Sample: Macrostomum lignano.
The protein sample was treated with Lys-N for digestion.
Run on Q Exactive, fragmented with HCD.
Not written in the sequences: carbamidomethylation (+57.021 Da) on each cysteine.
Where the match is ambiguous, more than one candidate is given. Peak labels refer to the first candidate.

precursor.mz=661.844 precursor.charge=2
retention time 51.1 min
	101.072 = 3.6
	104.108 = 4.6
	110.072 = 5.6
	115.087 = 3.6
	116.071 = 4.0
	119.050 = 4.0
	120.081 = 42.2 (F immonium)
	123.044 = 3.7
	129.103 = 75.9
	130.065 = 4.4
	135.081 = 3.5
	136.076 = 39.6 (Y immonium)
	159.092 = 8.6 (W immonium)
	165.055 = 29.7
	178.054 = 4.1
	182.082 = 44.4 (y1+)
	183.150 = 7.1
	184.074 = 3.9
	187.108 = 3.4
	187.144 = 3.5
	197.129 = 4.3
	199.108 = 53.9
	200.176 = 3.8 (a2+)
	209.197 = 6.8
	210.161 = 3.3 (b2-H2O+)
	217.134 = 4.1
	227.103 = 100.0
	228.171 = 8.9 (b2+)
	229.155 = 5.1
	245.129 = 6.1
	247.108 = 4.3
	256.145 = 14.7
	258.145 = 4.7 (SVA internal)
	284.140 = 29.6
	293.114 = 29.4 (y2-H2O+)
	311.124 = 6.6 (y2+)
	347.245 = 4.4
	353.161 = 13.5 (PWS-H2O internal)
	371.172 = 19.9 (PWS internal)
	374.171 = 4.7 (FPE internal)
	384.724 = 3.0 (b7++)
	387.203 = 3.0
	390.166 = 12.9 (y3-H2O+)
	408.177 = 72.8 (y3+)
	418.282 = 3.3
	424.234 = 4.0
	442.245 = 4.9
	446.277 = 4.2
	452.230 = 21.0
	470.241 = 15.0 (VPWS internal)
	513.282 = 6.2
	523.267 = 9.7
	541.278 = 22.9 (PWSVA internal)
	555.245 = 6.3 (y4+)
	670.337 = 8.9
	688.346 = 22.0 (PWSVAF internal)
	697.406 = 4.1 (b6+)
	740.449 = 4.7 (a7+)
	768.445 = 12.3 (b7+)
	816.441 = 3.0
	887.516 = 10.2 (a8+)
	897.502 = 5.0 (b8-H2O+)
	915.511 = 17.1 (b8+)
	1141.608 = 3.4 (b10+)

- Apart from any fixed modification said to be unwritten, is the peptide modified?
  None.

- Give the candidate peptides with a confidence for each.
  #1 KVPWSVAFPEY [99%]

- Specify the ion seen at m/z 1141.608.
  Peak at m/z 1141.608, assigned b10+: the first 10 residues (KVPWSVAFPE), charge 1+.

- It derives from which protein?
  Nudix hydrolase domain-containing protein (BOX15_Mlig031650g1, A0A267DGM8), residues 59 to 69 (not unique: other genes encoding it, 5).

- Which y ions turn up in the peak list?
  y1, y2, y3 and y4.